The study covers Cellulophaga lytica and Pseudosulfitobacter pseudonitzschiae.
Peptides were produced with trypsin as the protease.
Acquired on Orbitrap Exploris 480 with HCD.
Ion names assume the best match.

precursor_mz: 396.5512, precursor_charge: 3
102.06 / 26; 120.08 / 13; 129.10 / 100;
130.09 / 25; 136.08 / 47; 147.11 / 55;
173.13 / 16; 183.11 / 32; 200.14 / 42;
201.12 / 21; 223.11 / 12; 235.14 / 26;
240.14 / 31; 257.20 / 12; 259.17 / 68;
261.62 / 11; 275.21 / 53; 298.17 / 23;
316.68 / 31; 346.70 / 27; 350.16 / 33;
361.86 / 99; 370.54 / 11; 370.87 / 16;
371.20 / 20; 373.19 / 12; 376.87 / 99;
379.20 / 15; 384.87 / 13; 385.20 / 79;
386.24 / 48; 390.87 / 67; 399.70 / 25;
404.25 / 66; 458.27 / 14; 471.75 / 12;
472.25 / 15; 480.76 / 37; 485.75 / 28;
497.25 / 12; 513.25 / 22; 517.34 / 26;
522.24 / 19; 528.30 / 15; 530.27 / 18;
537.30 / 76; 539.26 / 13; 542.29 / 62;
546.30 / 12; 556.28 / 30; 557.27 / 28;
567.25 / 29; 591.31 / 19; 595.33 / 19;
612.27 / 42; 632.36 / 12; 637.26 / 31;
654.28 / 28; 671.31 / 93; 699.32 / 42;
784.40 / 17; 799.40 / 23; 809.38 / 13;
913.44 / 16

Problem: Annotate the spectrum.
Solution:
102.06,imm(E)
129.10,y1-H2O+
130.09,y1-NH3+
147.11,y1+
200.14,a2+
257.20,y2-H2O+
259.17,y4++
275.21,y2+
316.68,y5++
386.24,y3-H2O+
390.87,prec-NH3+++
404.25,y3+
471.75,y8-H2O++
472.25,y8-NH3++
480.76,y8++
517.34,y4+
528.30,y9-H2O++
537.30,y9++
539.26,b5-NH3+
556.28,b5+
632.36,y5+
654.28,b6-NH3+
671.31,b6+
784.40,b7+
913.44,b8+

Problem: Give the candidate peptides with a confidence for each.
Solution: NLRGDDLEKK
Posterior probability: 0.99

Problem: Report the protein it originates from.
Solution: Alkyl hydroperoxide reductase/ Thiol specific antioxidant/ Mal allergen (Celly_2819, F0RBI6, Cellulophaga lytica), residues 354 to 363.

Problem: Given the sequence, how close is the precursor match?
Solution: The m/z calculates to 396.5508, so the error is +1.0 ppm.